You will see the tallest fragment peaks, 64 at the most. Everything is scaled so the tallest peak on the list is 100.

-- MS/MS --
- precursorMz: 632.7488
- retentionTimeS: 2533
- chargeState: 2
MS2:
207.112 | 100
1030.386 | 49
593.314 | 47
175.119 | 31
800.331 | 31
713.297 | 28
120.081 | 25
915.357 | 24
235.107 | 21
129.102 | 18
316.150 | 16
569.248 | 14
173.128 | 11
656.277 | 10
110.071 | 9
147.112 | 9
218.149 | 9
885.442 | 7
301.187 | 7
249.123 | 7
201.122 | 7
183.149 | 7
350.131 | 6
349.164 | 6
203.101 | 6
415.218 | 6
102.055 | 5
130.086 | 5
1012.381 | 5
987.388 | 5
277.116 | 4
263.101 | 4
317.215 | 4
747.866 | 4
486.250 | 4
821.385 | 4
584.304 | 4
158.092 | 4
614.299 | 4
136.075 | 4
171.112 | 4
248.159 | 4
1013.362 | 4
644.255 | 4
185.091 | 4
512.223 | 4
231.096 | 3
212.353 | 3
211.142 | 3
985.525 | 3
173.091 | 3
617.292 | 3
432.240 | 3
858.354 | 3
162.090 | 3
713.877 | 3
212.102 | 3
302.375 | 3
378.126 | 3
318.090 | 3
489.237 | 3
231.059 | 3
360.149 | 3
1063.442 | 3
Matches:
  SFDDSGSGYC[+71.0371]R 75%
  something else 25%
Annotation: 207.112 a2; 1030.386 y9; 175.119 y1; 800.331 y7; 713.297 y6; 120.081 immonium F; 915.357 y8; 235.107 b2; 569.248 y4; 656.277 y5; 350.131 b3; 349.164 y2; 1012.381 y9-H2O; 263.101 FD internal; 158.092 y1-NH3; 136.075 immonium Y; 1013.362 y9-NH3; 512.223 y3; 378.126 FDD internal; 318.090 DDS internal; 231.059 DD internal

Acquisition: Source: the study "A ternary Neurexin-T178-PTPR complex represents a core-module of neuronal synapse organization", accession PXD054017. The study's record names Mus musculus and Rattus norvegicus. Recorded for this sample: material: brain membrane fraction; treatment: none (input membranes); method: Q Exactive HF-X, HCD top25. For digestion, trypsin was used. The experiment used HCD for fragmentation.